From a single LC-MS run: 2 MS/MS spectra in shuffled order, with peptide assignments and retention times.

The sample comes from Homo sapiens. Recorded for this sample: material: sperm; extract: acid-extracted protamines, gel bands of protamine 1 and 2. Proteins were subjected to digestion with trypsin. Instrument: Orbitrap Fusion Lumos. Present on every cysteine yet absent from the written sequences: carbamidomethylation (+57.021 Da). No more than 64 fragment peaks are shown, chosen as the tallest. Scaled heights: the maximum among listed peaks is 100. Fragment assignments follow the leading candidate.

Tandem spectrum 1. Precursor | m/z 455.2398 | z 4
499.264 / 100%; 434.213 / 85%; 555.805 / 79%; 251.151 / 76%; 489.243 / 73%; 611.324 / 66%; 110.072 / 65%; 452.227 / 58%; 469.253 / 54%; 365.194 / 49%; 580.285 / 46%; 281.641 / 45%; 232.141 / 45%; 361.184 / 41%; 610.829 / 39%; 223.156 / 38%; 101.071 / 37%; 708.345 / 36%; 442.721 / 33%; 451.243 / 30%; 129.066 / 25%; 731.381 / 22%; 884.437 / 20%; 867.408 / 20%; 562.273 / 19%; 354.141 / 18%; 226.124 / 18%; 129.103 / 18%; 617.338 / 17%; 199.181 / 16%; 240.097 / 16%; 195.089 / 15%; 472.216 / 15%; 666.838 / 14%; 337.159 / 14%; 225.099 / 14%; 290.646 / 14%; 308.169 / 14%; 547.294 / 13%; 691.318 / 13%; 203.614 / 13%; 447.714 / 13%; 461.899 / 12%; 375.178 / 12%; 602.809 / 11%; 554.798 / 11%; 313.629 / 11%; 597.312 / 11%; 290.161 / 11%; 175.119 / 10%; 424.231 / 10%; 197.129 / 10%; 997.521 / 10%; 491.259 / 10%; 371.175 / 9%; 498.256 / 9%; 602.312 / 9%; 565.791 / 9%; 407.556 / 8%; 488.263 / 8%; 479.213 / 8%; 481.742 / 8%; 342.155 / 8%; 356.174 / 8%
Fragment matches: 101.071 is immonium Q, 110.072 is immonium H, 175.119 is y1+, 223.156 is a2+, 232.141 is y2+, 251.151 is b2+, 281.641 is b6-H2O++, 290.161 is b3-H2O+, 290.646 is b6++, 308.169 is b3+, 361.184 is y3+, 365.194 is b4+, 424.231 is a5+, 434.213 is b5-H2O+, 442.721 is y7++, 452.227 is b5+, 472.216 is y4-NH3+, 489.243 is y4+, 499.264 is y8++, 547.294 is y9-NH3++, 555.805 is y9++, 562.273 is b6-H2O+, 580.285 is b6+, 610.829 is y10-H2O++, 611.324 is y10-NH3++, 617.338 is y5+, 691.318 is b7-NH3+, 708.345 is b7+, 731.381 is y6+, 867.408 is y7-NH3+, 884.437 is y7+, 997.521 is y8+
Best candidate: HLGGSQQLLH(+15.99)NKQEGR
Estimated probability: 90%
Recorded at 13.0 min

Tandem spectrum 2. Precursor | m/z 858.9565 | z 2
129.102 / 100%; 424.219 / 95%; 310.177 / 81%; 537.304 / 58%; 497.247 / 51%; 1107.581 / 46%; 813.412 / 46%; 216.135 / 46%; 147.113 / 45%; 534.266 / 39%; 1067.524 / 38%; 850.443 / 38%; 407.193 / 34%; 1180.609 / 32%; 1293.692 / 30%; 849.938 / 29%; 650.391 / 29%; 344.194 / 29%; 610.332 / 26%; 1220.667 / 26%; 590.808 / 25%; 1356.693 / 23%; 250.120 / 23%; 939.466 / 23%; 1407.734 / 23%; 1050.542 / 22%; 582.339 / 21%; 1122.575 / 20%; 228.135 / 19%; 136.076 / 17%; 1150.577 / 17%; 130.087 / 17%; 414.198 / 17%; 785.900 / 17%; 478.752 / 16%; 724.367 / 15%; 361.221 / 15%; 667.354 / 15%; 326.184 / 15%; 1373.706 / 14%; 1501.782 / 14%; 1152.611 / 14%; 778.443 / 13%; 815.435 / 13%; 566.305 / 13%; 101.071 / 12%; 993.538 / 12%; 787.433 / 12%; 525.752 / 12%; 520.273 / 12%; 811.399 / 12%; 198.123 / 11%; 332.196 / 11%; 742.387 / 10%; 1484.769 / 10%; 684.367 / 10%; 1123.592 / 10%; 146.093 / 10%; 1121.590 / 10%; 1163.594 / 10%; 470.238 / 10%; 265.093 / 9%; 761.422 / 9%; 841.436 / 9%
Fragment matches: 101.071 is immonium Q, 129.102 is y1-H2O+, 130.087 is y1-NH3+, 136.076 is immonium Y, 147.113 is y1+, 198.123 is b2-H2O+, 216.135 is b2+, 228.135 is int(LN), 310.177 is y2+, 326.184 is b3-H2O+, 344.194 is b3+, 407.193 is y3-NH3+, 424.219 is y3+, 470.238 is b9++, 497.247 is b4+, 520.273 is y4-NH3+, 525.752 is b10-NH3++, 534.266 is b10++, 537.304 is y4+, 582.339 is a5+, 590.808 is b11++, 610.332 is b5+, 650.391 is y5+, 667.354 is b6+, 742.387 is y13-H2O++, 761.422 is y6-NH3+, 778.443 is y6+, 785.900 is b14++, 811.399 is b8+, 815.435 is y14++, 850.443 is precursor-NH3++, 939.466 is b9+, 993.538 is y8+, 1067.524 is b10+, 1107.581 is y10+, 1152.611 is a11+, 1180.609 is b11+, 1220.667 is y11+, 1293.692 is b12+, 1356.693 is y12-NH3+, 1407.734 is b13+, 1501.782 is y13+
Best candidate: SKQH(+15.99)LGGSQQLLNYK
Estimated probability: 90%
Recorded at 16.8 min